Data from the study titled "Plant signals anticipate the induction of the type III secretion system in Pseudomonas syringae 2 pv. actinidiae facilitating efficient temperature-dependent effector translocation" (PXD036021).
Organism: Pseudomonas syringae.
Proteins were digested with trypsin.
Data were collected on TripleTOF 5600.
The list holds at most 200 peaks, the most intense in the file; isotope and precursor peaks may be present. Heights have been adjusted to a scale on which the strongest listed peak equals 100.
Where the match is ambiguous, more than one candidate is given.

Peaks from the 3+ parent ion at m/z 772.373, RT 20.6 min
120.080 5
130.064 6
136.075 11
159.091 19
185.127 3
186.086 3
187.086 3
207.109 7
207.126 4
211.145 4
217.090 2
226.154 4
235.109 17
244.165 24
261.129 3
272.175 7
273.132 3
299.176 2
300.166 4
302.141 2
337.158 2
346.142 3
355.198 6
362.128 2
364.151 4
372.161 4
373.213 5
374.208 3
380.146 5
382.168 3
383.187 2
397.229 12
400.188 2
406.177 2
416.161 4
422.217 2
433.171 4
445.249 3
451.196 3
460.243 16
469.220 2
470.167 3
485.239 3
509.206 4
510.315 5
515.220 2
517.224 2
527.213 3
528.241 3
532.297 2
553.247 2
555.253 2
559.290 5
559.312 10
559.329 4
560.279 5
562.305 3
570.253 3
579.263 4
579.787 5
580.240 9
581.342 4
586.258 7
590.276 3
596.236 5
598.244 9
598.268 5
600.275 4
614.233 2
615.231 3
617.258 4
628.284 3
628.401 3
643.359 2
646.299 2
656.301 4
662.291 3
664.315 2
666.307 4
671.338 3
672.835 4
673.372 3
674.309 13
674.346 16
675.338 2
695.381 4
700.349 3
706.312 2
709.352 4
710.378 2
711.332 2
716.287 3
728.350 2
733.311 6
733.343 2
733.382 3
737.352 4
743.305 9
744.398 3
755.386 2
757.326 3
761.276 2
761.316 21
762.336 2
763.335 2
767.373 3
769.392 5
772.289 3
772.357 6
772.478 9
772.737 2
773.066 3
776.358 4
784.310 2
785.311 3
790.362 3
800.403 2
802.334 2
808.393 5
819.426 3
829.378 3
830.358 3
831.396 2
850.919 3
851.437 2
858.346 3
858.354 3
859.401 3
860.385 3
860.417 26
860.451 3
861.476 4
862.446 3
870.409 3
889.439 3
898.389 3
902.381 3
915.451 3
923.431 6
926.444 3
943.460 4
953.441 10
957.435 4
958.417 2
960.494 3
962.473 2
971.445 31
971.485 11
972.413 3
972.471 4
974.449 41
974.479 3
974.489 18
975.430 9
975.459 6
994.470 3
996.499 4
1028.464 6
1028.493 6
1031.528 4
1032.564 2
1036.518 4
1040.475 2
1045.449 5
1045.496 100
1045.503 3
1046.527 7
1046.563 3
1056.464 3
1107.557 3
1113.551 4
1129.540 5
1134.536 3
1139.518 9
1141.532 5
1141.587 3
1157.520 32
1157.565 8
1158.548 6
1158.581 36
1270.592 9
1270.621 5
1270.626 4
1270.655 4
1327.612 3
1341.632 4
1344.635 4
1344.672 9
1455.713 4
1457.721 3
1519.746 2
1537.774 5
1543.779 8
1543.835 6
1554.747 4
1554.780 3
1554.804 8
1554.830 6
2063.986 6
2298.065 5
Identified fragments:
120.080 → immonium F
136.075 → immonium Y
159.091 → immonium W
185.127 → IA internal
186.086 → AN internal
207.109 → a2
211.145 → PL internal
226.154 → y2-H2O
235.109 → b2
244.165 → y2
346.142 → FSE-H2O internal
355.198 → y3-H2O
364.151 → FSE internal
373.213 → y3
374.208 → YPL internal
380.146 → SEY internal
416.161 → NWD internal
451.196 → b4-H2O
460.243 → y4
527.213 → FSEY internal
559.312 → y5
579.787 → y10 2+
580.240 → b5-H2O
581.342 → PLWIA internal
598.244 → b5
664.315 → y11-NH3 2+
672.835 → y11 2+
674.346 → y6
743.305 → b6-H2O
761.316 → b6
769.392 → y13-NH3 2+
850.919 → y14-NH3 2+
858.354 → b7
860.417 → y7
915.451 → y15-NH3 2+
943.460 → a8
953.441 → b8-H2O
957.435 → y8-NH3
971.445 → b8
974.449 → y8
1028.464 → y9-NH3
1045.496 → y9
1129.540 → a9
1139.518 → b9-H2O
1141.532 → y10-NH3
1157.520 → b9
1158.581 → y10
1270.621 → b10
1327.612 → y11-NH3
1341.632 → b11
1344.672 → y11
1455.713 → b12
1457.721 → y12
1537.774 → y13-NH3
1554.804 → y13
2063.986 → y17-NH3
Candidates, best first:
* YAFSEYPLWIANWDVSEPK [0.99]
Modified residues: none
Molecular formula: C112H151N23O31
Monoisotopic mass: 2314.0946 Da
Intensity explained: 53%
Cleavages seen: 14 of 18
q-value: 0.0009
Observed mass: 2314.097 Da
Stretches of unproven order: Y1-A2, F3-E5, P18-K19